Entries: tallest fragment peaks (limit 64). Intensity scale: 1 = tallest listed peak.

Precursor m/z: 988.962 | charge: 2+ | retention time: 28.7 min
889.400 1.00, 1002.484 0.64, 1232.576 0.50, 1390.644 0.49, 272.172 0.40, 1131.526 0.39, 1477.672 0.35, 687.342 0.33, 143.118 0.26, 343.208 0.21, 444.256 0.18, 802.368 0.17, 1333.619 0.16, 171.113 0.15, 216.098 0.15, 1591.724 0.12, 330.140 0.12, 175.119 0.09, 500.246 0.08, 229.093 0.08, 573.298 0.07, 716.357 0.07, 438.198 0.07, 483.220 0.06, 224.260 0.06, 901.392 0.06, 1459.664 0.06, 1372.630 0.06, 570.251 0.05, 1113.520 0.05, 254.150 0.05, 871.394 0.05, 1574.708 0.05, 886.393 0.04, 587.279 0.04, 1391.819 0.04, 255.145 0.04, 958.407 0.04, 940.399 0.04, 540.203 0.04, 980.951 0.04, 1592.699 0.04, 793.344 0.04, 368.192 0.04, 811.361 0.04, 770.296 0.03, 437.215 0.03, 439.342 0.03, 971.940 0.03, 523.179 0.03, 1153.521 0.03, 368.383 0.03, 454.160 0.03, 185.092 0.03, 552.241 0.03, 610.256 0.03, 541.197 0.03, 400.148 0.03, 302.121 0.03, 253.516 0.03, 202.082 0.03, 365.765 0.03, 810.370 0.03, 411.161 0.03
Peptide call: AVTNNSGTTEISDNETAPR - confident
Monoisotopic mass: 1975.9083 Da
Matched intensity: 85%
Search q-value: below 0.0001
Peak assignments: {"y8": 889.40, "y9": 1002.48, "y11": 1232.58, "y13": 1390.64, "y2": 272.17, "y10": 1131.53, "y14": 1477.67, "y6": 687.34, "a2": 143.12, "y3": 343.21, "y4": 444.26, "y7": 802.37, "y12": 1333.62, "b2": 171.11, "internal TN": 216.10, "y15": 1591.72, "internal TNN": 330.14, "y1": 175.12, "b5": 500.25, "internal NN": 229.09, "y5": 573.30, "b5-NH3": 483.22, "y14-H2O": 1459.66, "y13-H2O": 1372.63, "b6-NH3": 570.25, "y10-H2O": 1113.52, "b3-H2O": 254.15, "y8-H2O": 871.39, "b6": 587.28, "y2-NH3": 255.15, "b10-NH3": 958.41, "b4-H2O": 368.19, "internal NS": 202.08}

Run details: The study asks how loss of mitochondrial tRNA and ribosomal protein genes has reshaped the mitochondrial translation machinery, by comparing proteomes of purified mitochondria, purified chloroplasts and total leaf tissue across flowering plants with different mitochondrial gene content. Two biological replicates were taken per species and sample type. This subset holds the Arabidopsis thaliana purified chloroplast replicates. Sample conditions: organism: Arabidopsis thaliana; strain: Col-0; material: purified chloroplasts from rosette leaves; time: about 9 weeks after sowing; medium: potting mix, short day (10 h light); extract: PreOmics iST lysis, S-trap tryptic digest. Digestion of the proteins employed trypsin. Recorded with HCD fragmentation (instrument: Q Exactive HF).